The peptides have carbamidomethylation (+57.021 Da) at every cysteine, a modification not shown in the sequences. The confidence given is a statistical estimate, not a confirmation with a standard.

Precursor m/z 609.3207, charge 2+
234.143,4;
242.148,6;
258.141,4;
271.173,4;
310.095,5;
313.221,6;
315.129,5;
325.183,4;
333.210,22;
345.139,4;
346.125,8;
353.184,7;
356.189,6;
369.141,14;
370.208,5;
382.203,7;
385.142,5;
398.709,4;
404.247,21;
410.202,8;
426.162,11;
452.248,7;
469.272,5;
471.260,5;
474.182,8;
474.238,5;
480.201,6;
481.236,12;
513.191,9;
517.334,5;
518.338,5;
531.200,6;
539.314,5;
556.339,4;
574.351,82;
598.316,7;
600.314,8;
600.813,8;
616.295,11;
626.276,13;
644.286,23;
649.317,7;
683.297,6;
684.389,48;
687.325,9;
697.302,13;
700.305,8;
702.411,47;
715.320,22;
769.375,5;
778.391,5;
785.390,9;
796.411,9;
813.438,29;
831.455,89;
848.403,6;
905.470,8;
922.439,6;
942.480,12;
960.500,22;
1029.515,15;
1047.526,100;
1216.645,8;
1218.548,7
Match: GISEEQGLAVSK, probability 99%
Modifications: none | Elemental formula: C51H88N14O20 | Share of listed intensity explained: 67% | Cleavages seen: 9 of 11 | Protein: Thyroxine-binding globulin (LOC116057271, A0A8D0AQL3)
Peaks accounted for:
234.143,4 y2;
242.148,6 GLA internal;
258.141,4 b3;
271.173,4 ?;
310.095,5 ?;
313.221,6 ?;
315.129,5 EQG internal;
325.183,4 ?;
333.210,22 y3;
345.139,4 ?;
346.125,8 SEE internal;
353.184,7 ?;
356.189,6 ?;
369.141,14 ?;
370.208,5 QGLA internal;
382.203,7 ?;
385.142,5 ?;
398.709,4 ?;
404.247,21 y4;
410.202,8 ?;
426.162,11 ?;
452.248,7 ?;
469.272,5 ?;
471.260,5 ?;
474.182,8 SEEQ internal;
474.238,5 ?;
480.201,6 ?;
481.236,12 ?;
513.191,9 ?;
517.334,5 y5;
518.338,5 ?;
531.200,6 ?;
539.314,5 ?;
556.339,4 y6-H2O;
574.351,82 y6;
598.316,7 ?;
600.314,8 p-H2O^2+;
600.813,8 p-NH3^2+;
616.295,11 ?;
626.276,13 b6-H2O;
644.286,23 b6;
649.317,7 ?;
683.297,6 b7-H2O;
684.389,48 y7-H2O;
687.325,9 ?;
697.302,13 ?;
700.305,8 ?;
702.411,47 y7;
715.320,22 ?;
769.375,5 ?;
778.391,5 ?;
785.390,9 ?;
796.411,9 ?;
813.438,29 y8-H2O;
831.455,89 y8;
848.403,6 ?;
905.470,8 ?;
922.439,6 ?;
942.480,12 y9-H2O;
960.500,22 y9;
1029.515,15 y10-H2O;
1047.526,100 y10;
1216.645,8 ?;
1218.548,7 ?

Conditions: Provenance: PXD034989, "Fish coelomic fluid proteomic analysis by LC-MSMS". Proteolysis: trypsin. Instrument | timsTOF Pro.